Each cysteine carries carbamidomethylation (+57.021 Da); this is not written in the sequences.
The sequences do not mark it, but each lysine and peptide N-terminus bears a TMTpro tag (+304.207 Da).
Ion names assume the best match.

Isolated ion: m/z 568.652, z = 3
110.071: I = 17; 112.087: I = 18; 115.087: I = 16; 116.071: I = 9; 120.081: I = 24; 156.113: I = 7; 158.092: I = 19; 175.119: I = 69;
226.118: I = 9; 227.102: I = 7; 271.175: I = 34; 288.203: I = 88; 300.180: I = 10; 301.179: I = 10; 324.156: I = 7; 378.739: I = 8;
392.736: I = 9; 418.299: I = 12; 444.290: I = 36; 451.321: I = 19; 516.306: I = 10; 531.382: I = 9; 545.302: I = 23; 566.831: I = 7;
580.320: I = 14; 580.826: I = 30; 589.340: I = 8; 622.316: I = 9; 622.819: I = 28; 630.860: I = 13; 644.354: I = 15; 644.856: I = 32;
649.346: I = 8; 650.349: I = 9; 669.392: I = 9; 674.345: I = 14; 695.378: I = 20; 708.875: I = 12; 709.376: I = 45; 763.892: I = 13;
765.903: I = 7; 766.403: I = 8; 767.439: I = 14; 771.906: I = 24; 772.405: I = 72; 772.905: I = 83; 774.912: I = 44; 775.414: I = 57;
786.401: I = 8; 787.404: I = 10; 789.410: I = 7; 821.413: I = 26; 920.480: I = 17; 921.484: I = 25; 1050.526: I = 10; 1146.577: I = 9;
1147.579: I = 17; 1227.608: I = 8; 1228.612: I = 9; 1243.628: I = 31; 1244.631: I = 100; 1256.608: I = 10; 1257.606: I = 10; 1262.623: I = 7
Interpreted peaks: y1 175.119, y2 288.203, y4 545.302, y5 674.345, y6 821.413, y7 920.480, y9 1146.577, y10 1243.628, y10^2 622.316, b4^2 392.736, b7^2 580.320, b8^2 644.354, b9^2 708.875, y1-NH3 158.092, y2-NH3 271.175, b4-NH3 767.439, internal PPE 324.156, immonium R-NH3 112.087, immonium F 120.081
Hits:
- RPPEVFEQEIR	0.99
Modifications: only the fixed ones
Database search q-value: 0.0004
Organism: Homo sapiens
Measured neutral mass: 1702.934 Da
Order not shown by the fragments: P3-E4

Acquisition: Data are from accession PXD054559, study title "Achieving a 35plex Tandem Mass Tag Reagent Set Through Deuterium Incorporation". The sample is from Homo sapiens. Conditions of this sample: material: cells. The peptides come from proteins digested with trypsin. Fragmentation was done with HCD.